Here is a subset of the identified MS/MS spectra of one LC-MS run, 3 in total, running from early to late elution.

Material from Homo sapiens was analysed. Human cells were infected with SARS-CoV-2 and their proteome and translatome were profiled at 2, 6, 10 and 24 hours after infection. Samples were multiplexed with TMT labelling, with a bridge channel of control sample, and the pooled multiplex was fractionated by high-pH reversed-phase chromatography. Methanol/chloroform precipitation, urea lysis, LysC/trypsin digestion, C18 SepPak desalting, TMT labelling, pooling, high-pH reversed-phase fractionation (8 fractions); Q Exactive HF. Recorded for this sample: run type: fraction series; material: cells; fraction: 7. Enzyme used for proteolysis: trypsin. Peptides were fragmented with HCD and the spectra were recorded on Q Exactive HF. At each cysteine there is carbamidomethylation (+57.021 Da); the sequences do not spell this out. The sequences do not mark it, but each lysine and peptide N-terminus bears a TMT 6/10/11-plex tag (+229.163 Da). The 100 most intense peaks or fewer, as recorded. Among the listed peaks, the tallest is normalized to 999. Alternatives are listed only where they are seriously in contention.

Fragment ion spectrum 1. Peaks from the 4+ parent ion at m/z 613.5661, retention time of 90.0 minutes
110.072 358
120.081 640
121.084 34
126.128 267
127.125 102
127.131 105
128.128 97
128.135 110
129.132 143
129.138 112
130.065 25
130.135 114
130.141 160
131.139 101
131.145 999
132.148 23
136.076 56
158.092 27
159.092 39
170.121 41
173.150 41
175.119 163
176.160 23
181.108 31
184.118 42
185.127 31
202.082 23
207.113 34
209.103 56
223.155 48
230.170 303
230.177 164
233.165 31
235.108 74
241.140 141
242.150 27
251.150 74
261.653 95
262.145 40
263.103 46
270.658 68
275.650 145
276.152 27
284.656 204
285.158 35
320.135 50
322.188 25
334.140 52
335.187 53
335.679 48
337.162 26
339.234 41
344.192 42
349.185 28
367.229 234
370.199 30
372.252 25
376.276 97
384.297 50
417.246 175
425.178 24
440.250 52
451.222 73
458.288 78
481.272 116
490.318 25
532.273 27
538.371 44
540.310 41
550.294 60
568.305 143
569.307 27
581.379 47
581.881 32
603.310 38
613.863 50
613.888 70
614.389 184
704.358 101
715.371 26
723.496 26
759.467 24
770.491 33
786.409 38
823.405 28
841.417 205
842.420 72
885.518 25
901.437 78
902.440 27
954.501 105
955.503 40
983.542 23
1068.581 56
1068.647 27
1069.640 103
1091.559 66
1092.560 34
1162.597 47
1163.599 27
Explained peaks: 175.119 = y1 | 417.246 = y3 | 532.273 = y4 | 603.310 = y5 | 704.358 = y6 | 841.417 = y7 | 954.501 = y8 | 1091.559 = y9 | 1162.597 = y10 | 367.229 = b1 | 184.118 = b1(2+) | 481.272 = b2 | 241.140 = b2(2+) | 568.305 = b3 | 284.656 = b3(2+) | 715.371 = b4 | 786.409 = b5 | 901.437 = b6 | 451.222 = b6(2+) | 158.092 = y1-17 | 823.405 = y7-18 | 550.294 = b3-18 | 275.650 = b3-18(2+) | 349.185 = b4-18(2+) | 339.234 = a1 | 540.310 = a3 | 181.108 = internal AH-28 | 202.082 = internal NS | 207.113 = internal SF-28 | 209.103 = internal AH | 223.155 = internal HL-28 | 235.108 = internal SF | 242.150 = internal LQ | 251.150 = internal HL | 263.103 = internal DF | 322.188 = internal AHL | 334.140 = internal FAD | 337.162 = internal QAH | 425.178 = internal HTAD | 110.072 = H immonium | 120.081 = F immonium | 230.170 = cleaved tag | 126.128 = reporter ion | 127.125 = reporter ion | 127.131 = reporter ion | 128.128 = reporter ion | 128.135 = reporter ion | 129.132 = reporter ion | 129.138 = reporter ion | 130.135 = reporter ion | 130.141 = reporter ion | 131.139 = reporter ion | 131.145 = reporter ion | 121.084 = F immonium 13C | 132.148 = reporter ion 13C | 276.152 = b3-18(2+) 13C | 285.158 = b3(2+) 13C | 569.307 = b3 13C | 842.420 = y7 13C | 902.440 = b6 13C | 955.503 = y8 13C | 1092.560 = y9 13C | 1163.599 = y10 13C
Best hit: HNSFADFLQAHLHTADLER
How sure: very high
Matched intensity: 78%
Protein: E3 ubiquitin-protein ligase RNF213 (RNF213, Q63HN8)

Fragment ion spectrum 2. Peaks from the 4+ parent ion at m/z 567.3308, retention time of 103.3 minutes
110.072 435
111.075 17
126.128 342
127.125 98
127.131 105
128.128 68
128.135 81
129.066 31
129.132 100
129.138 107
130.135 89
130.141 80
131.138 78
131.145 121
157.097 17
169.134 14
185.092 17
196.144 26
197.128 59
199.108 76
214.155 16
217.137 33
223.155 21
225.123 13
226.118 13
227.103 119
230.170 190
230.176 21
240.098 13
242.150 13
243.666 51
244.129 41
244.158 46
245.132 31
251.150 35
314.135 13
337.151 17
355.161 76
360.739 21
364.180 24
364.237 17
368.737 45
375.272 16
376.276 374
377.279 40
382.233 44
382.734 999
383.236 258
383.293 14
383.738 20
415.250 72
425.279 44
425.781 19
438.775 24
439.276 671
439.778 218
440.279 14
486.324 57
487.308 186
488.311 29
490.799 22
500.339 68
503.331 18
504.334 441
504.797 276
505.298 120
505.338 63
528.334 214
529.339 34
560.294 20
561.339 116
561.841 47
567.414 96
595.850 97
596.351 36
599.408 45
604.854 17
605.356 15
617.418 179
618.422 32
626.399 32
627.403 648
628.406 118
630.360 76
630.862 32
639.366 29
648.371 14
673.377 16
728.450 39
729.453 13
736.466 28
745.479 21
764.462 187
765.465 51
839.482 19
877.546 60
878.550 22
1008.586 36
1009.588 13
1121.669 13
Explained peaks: 376.276 = y1 | 504.334 = y2 | 617.418 = y3 | 745.479 = y4 | 415.250 = b2 | 528.334 = b3 | 627.403 = b4 | 764.462 = b5 | 382.734 = b5(2+) | 877.546 = b6 | 439.276 = b6(2+) | 1008.586 = b7 | 504.797 = b7(2+) | 1121.669 = b8 | 561.339 = b8(2+) | 604.854 = b9(2+) | 648.371 = b10(2+) | 486.324 = y2-18 | 487.308 = y2-17 | 244.158 = y2-17(2+) | 599.408 = y3-18 | 728.450 = y4-17 | 595.850 = b9-18(2+) | 639.366 = b10-18(2+) | 500.339 = a3 | 736.466 = a5 | 157.097 = internal SP-28 | 185.092 = internal SP | 199.108 = internal PE-28 | 214.155 = internal QI-28 | 217.137 = internal LM-28 | 223.155 = internal HL-28 | 227.103 = internal PE | 242.150 = internal QI | 245.132 = internal LM | 251.150 = internal HL | 314.135 = internal SPE | 337.151 = internal PEQ-18 | 355.161 = internal PEQ | 110.072 = H immonium | 230.170 = cleaved tag | 126.128 = reporter ion | 127.125 = reporter ion | 127.131 = reporter ion | 128.128 = reporter ion | 128.135 = reporter ion | 129.132 = reporter ion | 129.138 = reporter ion | 130.135 = reporter ion | 130.141 = reporter ion | 131.138 = reporter ion | 131.145 = reporter ion | 111.075 = H immonium 13C | 377.279 = y1 13C | 383.236 = b5(2+) 13C | 383.738 = b5(2+) 13C2 | 439.778 = b6(2+) 13C | 440.279 = b6(2+) 13C2 | 488.311 = y2-17 13C | 505.298 = b7(2+) 13C | 505.338 = y2 13C | 529.339 = b3 13C | 561.841 = b8(2+) 13C | 596.351 = b9-18(2+) 13C | 605.356 = b9(2+) 13C | 618.422 = y3 13C | 628.406 = b4 13C | 729.453 = y4-17 13C | 765.465 = b5 13C | 878.550 = b6 13C | 1009.588 = b7 13C
Best hit: ANIVHLMLSSPEQIQK
How sure: very high
Matched intensity: 91%
Protein: Exportin-2 (CSE1L, P55060)

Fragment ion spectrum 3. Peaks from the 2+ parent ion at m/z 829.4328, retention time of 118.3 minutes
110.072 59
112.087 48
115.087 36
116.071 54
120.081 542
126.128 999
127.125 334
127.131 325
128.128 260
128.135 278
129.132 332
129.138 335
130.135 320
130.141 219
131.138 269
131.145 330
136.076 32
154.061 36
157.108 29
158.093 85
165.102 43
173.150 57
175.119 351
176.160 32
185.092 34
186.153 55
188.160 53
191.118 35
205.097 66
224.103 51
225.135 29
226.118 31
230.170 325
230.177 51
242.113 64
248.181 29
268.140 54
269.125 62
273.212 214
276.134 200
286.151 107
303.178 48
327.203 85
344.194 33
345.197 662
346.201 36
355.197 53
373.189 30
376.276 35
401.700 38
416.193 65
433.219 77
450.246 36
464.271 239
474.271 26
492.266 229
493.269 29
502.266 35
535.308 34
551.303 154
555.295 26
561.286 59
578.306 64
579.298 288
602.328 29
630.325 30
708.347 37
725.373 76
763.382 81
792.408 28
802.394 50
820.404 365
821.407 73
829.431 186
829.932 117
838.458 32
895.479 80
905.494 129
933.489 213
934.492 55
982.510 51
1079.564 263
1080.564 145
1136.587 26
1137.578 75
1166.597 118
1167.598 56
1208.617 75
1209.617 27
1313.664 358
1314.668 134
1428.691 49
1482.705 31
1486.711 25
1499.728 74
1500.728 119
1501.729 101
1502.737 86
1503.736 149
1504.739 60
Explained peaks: 175.119 = y1 | 303.178 = y2 | 450.246 = y3 | 578.306 = y5 | 725.373 = y6 | 838.458 = y7 | 895.479 = y8 | 982.510 = y9 | 1079.564 = y10 | 1166.597 = y11 | 1313.664 = y12 | 345.197 = b1 | 492.266 = b2 | 579.298 = b3 | 763.382 = b5 | 820.404 = b6 | 933.489 = b7 | 1137.578 = b9 | 1208.617 = b10 | 157.108 = y1-18 | 158.093 = y1-17 | 286.151 = y2-17 | 433.219 = y3-17 | 708.347 = y6-17 | 561.286 = b3-18 | 802.394 = b6-18 | 464.271 = a2 | 551.303 = a3 | 792.408 = a6 | 905.494 = a7 | 829.431 = precursor(2+) | 185.092 = internal SP | 205.097 = internal FG | 224.103 = internal PSG-18 | 242.113 = internal PSG | 276.134 = internal FQ | 355.197 = internal PSGI | 502.266 = internal PSGIF | 112.087 = R-17 immonium | 120.081 = F immonium | 230.170 = cleaved tag | 126.128 = reporter ion | 127.125 = reporter ion | 127.131 = reporter ion | 128.128 = reporter ion | 128.135 = reporter ion | 129.132 = reporter ion | 129.138 = reporter ion | 130.135 = reporter ion | 130.141 = reporter ion | 131.138 = reporter ion | 131.145 = reporter ion | 346.201 = b1 13C | 493.269 = b2 13C | 821.407 = b6 13C | 829.932 = precursor(2+) 13C | 934.492 = b7 13C | 1080.564 = y10 13C | 1167.598 = y11 13C | 1209.617 = b10 13C | 1314.668 = y12 13C
Best hit: DFSPSGIFGAFQR
How sure: very high
Matched intensity: 84%
Protein: ATP synthase F(0) complex subunit f, mitochondrial (ATP5MF, P56134)